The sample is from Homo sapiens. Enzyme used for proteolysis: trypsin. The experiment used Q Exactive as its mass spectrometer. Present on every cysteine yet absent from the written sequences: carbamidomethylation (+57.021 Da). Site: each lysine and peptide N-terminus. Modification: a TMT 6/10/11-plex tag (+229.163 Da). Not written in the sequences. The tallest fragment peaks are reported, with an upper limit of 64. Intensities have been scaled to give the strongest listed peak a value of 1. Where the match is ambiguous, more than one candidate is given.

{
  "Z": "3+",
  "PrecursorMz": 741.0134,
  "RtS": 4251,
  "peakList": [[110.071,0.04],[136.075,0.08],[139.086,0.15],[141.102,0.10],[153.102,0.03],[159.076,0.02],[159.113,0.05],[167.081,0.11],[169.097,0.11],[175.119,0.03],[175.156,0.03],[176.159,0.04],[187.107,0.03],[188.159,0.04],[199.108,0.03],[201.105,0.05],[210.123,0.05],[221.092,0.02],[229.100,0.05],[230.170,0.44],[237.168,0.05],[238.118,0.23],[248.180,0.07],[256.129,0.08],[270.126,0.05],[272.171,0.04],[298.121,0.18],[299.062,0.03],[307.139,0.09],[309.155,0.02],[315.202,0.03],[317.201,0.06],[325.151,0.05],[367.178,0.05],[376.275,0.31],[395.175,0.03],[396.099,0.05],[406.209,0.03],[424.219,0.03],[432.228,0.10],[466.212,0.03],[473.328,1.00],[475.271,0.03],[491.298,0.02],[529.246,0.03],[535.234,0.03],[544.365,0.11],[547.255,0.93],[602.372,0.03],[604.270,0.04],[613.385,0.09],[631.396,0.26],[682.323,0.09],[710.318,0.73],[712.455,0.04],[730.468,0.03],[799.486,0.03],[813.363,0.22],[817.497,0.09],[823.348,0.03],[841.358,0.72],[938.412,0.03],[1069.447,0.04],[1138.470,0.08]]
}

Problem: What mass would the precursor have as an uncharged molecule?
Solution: A neutral mass of 2220.018 Da follows from (m/z − 1.00728) × 3.

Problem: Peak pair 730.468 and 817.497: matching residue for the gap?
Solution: A residue mass of 87.032, that of serine (S), matches the observed gap of 87.029.

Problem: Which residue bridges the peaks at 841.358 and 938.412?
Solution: The gap equals 97.054 and corresponds to proline (P), which has a residue mass of 97.053.

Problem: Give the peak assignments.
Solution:
m/z 136.08: immonium Y
m/z 141.10: int PA-CO
m/z 159.08: int AS
m/z 159.11: int SV-CO
m/z 169.10: int PA
m/z 187.11: int SV
m/z 201.11: int MP-CO
m/z 229.10: int MP
m/z 230.17: cleaved tag
m/z 237.17: y(2)²⁺
m/z 238.12: int PAS-H2O
m/z 256.13: int PAS
m/z 317.20: b(1)
m/z 376.28: y(1)
m/z 396.10: int PMS(ph)
m/z 432.23: b(2)
m/z 473.33: y(2)
m/z 529.25: b(3)-H2O
m/z 544.37: y(3)
m/z 547.26: b(3)
m/z 613.39: y(4)-H2O
m/z 631.40: y(4)
m/z 682.32: y(11)-NH3²⁺
m/z 710.32: b(4)
m/z 712.46: y(5)-H2O
m/z 730.47: y(5)
m/z 799.49: y(6)-H2O
m/z 813.36: a(5)
m/z 817.50: y(6)
m/z 823.35: b(5)-H2O
m/z 841.36: b(5)
m/z 938.41: b(6)
m/z 1069.45: b(7)
m/z 1138.47: b(8)-H3PO4

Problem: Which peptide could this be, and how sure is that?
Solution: SDDYMPMS(ph)PASVSAPK
Reliability: confident

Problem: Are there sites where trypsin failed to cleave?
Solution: No, none.

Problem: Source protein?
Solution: Insulin receptor substrate 2 (IRS2, Q9Y4H2), residues 672 to 687.

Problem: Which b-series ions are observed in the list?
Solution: b1, b2, b3, b4, b5, b6 and b7.